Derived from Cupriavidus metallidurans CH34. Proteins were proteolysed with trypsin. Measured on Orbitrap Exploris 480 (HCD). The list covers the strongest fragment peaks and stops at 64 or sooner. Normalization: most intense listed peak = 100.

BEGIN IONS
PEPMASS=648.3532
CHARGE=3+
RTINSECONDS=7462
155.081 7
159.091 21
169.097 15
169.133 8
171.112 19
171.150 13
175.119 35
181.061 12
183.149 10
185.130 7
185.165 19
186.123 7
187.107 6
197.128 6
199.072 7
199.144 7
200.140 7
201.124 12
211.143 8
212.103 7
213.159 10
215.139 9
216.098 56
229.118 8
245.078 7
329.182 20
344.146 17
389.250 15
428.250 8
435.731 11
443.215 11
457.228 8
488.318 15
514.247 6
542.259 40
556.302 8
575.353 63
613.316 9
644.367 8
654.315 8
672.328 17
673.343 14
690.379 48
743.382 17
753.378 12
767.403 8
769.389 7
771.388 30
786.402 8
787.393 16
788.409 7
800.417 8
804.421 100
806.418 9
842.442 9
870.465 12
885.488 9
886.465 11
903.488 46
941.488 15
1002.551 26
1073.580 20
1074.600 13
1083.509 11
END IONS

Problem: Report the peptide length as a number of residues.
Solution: 18 residues in total.

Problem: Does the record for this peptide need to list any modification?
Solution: Yes, this peptide carries deamidation on N13.

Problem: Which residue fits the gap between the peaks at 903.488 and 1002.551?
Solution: Peak-to-peak difference 99.063; matches valine (V), residue mass 99.068.

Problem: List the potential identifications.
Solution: SQLVDEVVAVVNN(deam)SVITR 0.99

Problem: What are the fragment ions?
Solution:
int SV-H2O: 169.097
int VA: 171.112
int VV-CO: 171.150
y1: 175.119
int LV-CO: 185.165
y3-H2O²⁺: 186.123
int SV: 187.107
int IT-H2O: 197.128
b2-NH3: 199.072
int VV: 199.144
int EV-CO: 201.124
int LV: 213.159
int IT: 215.139
b2: 216.098
int EV: 229.118
int DE: 245.078
b3: 329.182
int VDE: 344.146
y3: 389.250
b4: 428.250
int VDEV: 443.215
int LVDE: 457.228
y4: 488.318
y5: 575.353
b6-H2O: 654.315
y6: 690.379
b7-H2O: 753.378
b7: 771.388
y7-NH3: 787.393
y7: 804.421
y8-NH3: 886.465
y8: 903.488
b9: 941.488
y9: 1002.551